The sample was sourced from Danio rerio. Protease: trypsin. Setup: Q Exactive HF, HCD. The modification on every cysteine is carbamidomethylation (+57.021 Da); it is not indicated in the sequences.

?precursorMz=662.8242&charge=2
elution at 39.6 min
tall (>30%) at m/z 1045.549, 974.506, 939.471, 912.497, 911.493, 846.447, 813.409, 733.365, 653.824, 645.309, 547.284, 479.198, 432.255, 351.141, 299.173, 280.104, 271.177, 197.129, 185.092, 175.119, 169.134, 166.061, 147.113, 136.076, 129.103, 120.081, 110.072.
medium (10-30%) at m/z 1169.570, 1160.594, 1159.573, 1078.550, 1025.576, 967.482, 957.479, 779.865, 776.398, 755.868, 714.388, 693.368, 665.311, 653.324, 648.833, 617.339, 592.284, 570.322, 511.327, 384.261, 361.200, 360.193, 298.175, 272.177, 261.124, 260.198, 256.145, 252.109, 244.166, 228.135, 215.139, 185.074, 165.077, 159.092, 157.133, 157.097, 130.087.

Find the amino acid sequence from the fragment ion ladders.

The neutral mass calculated from the precursor m/z 662.8242 and charge 2+ is 1323.634 Da.

y ladder as read from the C-terminus, with water plus a proton (19.018) as the base:
y1 175.119: +156.101 = R
y? 432.255: +257.136 = a mass that would fit A + W, or E + K, or R + T
y? 547.284: +115.029 = D
y? 733.365: +186.081 = W
y? 846.447: +113.082 = L/I
y? 974.506: +128.059 = Q
y? 1045.549: +71.043 = A
y? 1159.573: +114.024 = N
MH+ - last y ion: 165.07 = H with the terminal +27.99

With a proton (1.007) as the starting point, the b ladder from the N-terminus reads:
b1 166.061: +165.054 = H with the terminal +27.99
b2 280.104: +114.043 = N
b3 351.141: +71.037 = A
b4 479.198: +128.057 = Q
b5 592.284: +113.086 = L/I

These steps get as far as (fo)-HNAQLWD[257.136]R, leaving the gaps open. Mass does not tell L from I, so L stands for either.

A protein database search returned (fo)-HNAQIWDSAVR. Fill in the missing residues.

Gap 257.136 -> SAV (257.138)
Total: 1323.632 Da calculated, 1323.634 Da from the precursor.

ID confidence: 90%
Ions assigned: {"110.07": "imm(H)", "159.09": "imm(W)", "166.06": "b1", "175.12": "y1", "252.11": "a2", "280.10": "b2", "351.14": "b3", "432.26": "y4", "479.20": "b4", "547.28": "y5", "592.28": "b5", "653.82": "precursor-18(2+)", "733.37": "y6", "846.45": "y7", "957.48": "y8-17", "974.51": "y8", "1045.55": "y9", "1159.57": "y10"}